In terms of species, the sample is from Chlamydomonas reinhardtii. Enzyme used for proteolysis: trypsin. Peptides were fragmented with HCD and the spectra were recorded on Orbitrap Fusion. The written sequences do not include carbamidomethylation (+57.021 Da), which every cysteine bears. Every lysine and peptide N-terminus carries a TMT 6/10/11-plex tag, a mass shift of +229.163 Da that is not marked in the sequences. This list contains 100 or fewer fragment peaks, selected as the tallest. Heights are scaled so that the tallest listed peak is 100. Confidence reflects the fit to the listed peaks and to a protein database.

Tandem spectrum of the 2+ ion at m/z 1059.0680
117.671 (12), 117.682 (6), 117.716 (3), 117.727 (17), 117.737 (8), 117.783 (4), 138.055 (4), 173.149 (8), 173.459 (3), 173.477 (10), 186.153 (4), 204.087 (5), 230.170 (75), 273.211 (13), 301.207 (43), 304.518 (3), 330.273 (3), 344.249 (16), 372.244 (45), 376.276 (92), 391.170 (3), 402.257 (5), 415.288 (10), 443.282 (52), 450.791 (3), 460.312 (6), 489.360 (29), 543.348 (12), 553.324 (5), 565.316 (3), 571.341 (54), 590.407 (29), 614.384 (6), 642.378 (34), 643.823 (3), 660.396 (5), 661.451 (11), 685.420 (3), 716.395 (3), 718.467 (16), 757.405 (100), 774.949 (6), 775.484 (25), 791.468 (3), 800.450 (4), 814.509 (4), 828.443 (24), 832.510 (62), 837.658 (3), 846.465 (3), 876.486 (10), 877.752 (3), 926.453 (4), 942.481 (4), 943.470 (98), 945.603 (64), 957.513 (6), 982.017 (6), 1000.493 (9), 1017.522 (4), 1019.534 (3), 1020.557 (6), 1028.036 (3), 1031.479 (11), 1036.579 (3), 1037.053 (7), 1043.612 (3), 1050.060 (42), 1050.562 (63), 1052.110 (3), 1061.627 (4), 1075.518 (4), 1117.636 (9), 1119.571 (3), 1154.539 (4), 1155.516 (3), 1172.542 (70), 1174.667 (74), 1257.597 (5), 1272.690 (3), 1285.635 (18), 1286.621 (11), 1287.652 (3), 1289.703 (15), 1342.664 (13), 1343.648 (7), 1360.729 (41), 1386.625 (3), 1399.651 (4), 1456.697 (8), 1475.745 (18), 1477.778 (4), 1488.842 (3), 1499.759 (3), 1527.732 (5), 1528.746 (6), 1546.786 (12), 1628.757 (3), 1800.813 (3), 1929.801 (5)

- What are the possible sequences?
  AAAQADADGGDIGGGATIK (0.99)

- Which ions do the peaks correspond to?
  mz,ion
376.276,y1
489.360,y2
590.407,y3
661.451,y4
718.467,y5
775.484,y6
832.510,y7
945.603,y8
1117.636,y10
1174.667,y11
1289.703,y12
1360.729,y13
1475.745,y14
1546.786,y15
301.207,b1
372.244,b2
443.282,b3
571.341,b4
642.378,b5
757.405,b6
828.443,b7
943.470,b8
1000.493,b9
1172.542,b11
1285.635,b12
1399.651,b14
1456.697,b15
1527.732,b16
1628.757,b17
814.509,y7-H2O
553.324,b4-H2O
926.453,b8-NH3
1154.539,b11-H2O
1155.516,b11-NH3
273.211,a1
344.249,a2
415.288,a3
543.348,a4
614.384,a5
800.450,a7
1050.060,parent-H2O(2+)
1050.562,parent-NH3(2+)
230.170,cleaved tag
1528.746,b16 isotope